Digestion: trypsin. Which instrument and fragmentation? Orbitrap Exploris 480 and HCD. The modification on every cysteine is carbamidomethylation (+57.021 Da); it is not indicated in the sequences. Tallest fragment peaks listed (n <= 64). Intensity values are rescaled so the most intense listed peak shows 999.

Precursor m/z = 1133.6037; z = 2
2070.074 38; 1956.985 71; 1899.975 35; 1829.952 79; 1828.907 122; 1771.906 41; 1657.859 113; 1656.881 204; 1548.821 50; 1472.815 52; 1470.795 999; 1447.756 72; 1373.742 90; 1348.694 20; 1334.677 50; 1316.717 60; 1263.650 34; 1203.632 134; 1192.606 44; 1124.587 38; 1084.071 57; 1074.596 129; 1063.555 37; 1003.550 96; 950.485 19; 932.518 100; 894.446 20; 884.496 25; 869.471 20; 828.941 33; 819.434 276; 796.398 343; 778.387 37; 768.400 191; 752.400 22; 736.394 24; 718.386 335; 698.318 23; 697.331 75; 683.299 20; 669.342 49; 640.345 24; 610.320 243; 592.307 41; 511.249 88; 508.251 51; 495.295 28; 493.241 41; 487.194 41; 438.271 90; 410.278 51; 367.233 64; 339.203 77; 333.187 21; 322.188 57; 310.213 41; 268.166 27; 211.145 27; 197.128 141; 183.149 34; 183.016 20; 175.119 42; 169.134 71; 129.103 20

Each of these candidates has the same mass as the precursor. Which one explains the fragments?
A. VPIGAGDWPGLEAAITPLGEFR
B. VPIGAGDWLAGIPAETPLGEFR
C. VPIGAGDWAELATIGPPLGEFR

VPIGAGDWPGLEAAITPLGEFR (A). Totals of matched b and y ions: 34 for A, 24 for B and 22 for C.

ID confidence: firm, 99%
Fragment assignments: a2 = 169.134, y1 = 175.119, int PI-CO = 183.149, b2 = 197.128, int PI = 211.145, int PIG = 268.166, b3 = 310.213, y2 = 322.188, int PIGA = 339.203, b4 = 367.233, a5 = 410.278, b5 = 438.271, b6 = 495.295, y4 = 508.251, int PIGAGD = 511.249, b7-H2O = 592.307, b7 = 610.320, y6 = 718.386, a8 = 768.400, b8-H2O = 778.387, b8 = 796.398, y7 = 819.434, y15++ = 828.941, y8 = 932.518, b10 = 950.485, y9 = 1003.550, b11 = 1063.555, y10 = 1074.596, y21++ = 1084.071, parent-H2O++ = 1124.587, b12 = 1192.606, y11 = 1203.632, b13 = 1263.650, y12 = 1316.717, b14 = 1334.677, y13 = 1373.742, b15 = 1447.756, y14 = 1470.795, b16 = 1548.821, y15 = 1656.881, y16 = 1771.906, y17 = 1828.907, y18 = 1899.975, y19 = 1956.985, y20 = 2070.074